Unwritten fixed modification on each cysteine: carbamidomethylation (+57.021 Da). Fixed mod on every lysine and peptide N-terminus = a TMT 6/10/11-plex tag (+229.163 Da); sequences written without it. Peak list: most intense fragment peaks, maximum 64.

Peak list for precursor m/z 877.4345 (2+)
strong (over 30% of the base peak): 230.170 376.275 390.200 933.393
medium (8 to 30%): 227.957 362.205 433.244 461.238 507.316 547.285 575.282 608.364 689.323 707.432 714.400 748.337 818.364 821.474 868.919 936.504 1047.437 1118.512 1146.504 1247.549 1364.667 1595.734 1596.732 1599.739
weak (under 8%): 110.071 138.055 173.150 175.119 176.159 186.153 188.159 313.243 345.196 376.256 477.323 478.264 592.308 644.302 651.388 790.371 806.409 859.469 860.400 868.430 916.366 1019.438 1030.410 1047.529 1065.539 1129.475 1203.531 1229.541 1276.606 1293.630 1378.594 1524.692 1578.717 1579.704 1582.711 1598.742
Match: CANNEDNVTMK (99%)
Modified residues: only the fixed ones
Elemental formula: C65[13C]8H122N18[15N]2O25S2
Monoisotopic mass: 1752.8540 Da
Mass error: +0.2 ppm
Intensity explained: 73%
Backbone bonds with an ion: 10 of 10
Protein: Proliferating cell nuclear antigen (PCNA, P17917)
Protein's organism: Drosophila melanogaster
Fragment annotation:
376.28 → y1
507.32 → y2
608.36 → y3
707.43 → y4
821.47 → y5
936.50 → y6
1065.54 → y7
1293.63 → y9
1364.67 → y10
390.20 → b1
461.24 → b2
575.28 → b3
689.32 → b4
818.36 → b5
933.39 → b6
1047.44 → b7
1146.50 → b8
1247.55 → b9
1378.59 → b10
1047.53 → y7-18
1276.61 → y9-17
916.37 → b6-17
1030.41 → b7-17
1129.48 → b8-17
1229.54 → b9-18
362.21 → a1
433.24 → a2
547.29 → a3
790.37 → a5
1019.44 → a7
1118.51 → a8
868.43 → prec-18(2+)
868.92 → prec-17(2+)
230.17 → intact tag

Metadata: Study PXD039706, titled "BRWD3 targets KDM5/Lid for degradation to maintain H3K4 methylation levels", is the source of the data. The sample material stems from Drosophila melanogaster. Recorded for this sample: material: embryos; time: 18-24 h after egg laying; extract: anti-HA immunoprecipitation; mixed conditions: BRWD3-HA IP and Oregon-R control IP, 3 replicates each. Peptides were generated by digestion with trypsin. The mass spectrometer used was Orbitrap Fusion, with HCD as the fragmentation method.